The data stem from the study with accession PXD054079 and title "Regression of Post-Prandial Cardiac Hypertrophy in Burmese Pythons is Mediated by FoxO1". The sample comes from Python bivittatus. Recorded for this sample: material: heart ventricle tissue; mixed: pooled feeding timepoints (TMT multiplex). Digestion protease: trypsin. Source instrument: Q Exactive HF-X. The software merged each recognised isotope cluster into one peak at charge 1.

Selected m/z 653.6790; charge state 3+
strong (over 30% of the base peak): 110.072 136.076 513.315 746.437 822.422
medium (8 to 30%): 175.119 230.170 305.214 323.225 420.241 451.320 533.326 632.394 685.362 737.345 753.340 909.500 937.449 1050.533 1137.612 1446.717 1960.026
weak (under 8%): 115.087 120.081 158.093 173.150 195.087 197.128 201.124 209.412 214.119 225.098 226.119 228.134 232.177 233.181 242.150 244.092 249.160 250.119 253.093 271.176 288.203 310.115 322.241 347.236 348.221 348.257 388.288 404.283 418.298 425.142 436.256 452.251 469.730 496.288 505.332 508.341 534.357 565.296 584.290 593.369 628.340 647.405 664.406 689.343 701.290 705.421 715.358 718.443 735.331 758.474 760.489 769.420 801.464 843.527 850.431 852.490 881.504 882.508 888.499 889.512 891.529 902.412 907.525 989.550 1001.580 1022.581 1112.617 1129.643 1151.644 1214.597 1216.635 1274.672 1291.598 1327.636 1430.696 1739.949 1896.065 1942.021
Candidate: (+304.21)-DIVNYIDHGDPQIR [high]
Modified residues: a TMTpro tag on the N-terminus | Chemical formula: C80[13C]7H136N22[15N]2O27 | Calculated mass: 1958.0182 Da | Explained intensity: 68% | Source protein: Huntingtin (HTT, A0A9F5J5A1) | Residues: 627-640 | Protein's organism: Python bivittatus | Measured neutral mass: 1958.015 Da | Order taken from the database: P11-Q12
Fragment matches: 110.072 [immonium H], 136.076 [immonium Y], 158.093 [y1-NH3], 175.119 [y1], 195.087 [HG internal], 214.119 [VN internal], 225.098 [DH-CO internal], 226.119 [PQ internal], 242.150 [QI internal], 253.093 [DH internal], 271.176 [y2-NH3], 288.203 [y2], 305.214 [tag ion], 310.115 [DHG internal], 420.241 [b1], 425.142 [DHGD internal], 496.288 [y4-NH3], 505.332 [a2], 513.315 [y4], 533.326 [b2], 628.340 [y5], 632.394 [b3], 685.362 [y6], 718.443 [a4], 746.437 [b4], 822.422 [y7], 881.504 [a5], 882.508 [a5 isotope], 909.500 [b5], 937.449 [y8], 1022.581 [b6], 1050.533 [y9], 1137.612 [b7], 1274.672 [b8], 1327.636 [y11], 1446.717 [b10]